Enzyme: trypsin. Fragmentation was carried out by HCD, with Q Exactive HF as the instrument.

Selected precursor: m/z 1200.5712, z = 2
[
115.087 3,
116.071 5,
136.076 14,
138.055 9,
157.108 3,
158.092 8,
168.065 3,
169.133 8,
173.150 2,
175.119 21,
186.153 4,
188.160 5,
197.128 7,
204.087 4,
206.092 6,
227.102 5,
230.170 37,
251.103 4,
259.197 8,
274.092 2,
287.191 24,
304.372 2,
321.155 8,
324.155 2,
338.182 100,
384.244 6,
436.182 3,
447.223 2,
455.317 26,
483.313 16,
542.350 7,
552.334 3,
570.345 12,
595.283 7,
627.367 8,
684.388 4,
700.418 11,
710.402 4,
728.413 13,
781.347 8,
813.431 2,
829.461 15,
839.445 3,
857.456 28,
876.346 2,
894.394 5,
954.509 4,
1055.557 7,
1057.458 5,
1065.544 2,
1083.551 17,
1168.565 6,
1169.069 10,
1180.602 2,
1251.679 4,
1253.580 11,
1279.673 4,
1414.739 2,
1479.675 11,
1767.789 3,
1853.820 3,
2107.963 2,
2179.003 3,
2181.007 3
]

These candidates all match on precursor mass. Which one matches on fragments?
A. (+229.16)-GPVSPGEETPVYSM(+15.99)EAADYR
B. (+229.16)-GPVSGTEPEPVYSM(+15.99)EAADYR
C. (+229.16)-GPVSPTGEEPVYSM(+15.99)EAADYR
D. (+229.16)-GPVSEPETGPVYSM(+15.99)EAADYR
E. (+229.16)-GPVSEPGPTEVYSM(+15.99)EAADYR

(+229.16)-GPVSGTEPEPVYSM(+15.99)EAADYR, option B. Number of matched b and y ions: 11 for A, 14 for B, 12 for C, 11 for D and 10 for E.

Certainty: firm, 99%
Ion assignments: y1 +R 175.119; y2 +Y 338.182; y5 +AAD 595.283; b1 +(+229.16)-G 287.191; b2 +P 384.244; b3 +V 483.313; b4 +S 570.345; b5 +G 627.367; b6 +T 728.413; b7 +E 857.456; b8 +P 954.509; b9 +E 1083.551; b10 +P 1180.602; b11 +V 1279.673; y1-H2O 157.108; y1-NH3 158.092; y2-NH3 321.155; y3-NH3 436.182; y8-CH4SO 894.394; y9-CH4SO 1057.458; y11-CH4SO 1253.580; y13-CH4SO 1479.675; y17-CH4SO 1853.820; b4-H2O 552.334; b6-H2O 710.402; b7-H2O 839.445; b9-H2O 1065.544; a1 259.197; a3 455.317; a4 542.350; a6 700.418; a7 829.461; a9 1055.557; a11 1251.679; prec-CH4SO++ 1168.565; int. PV-CO 169.133; int. PV 197.128; int. EP 227.102; int. YS 251.103; int. PEP 324.155; int. PVYS 447.223; immonium Y 136.076; intact tag 230.170; prec-CH4SO++ isotope 1169.069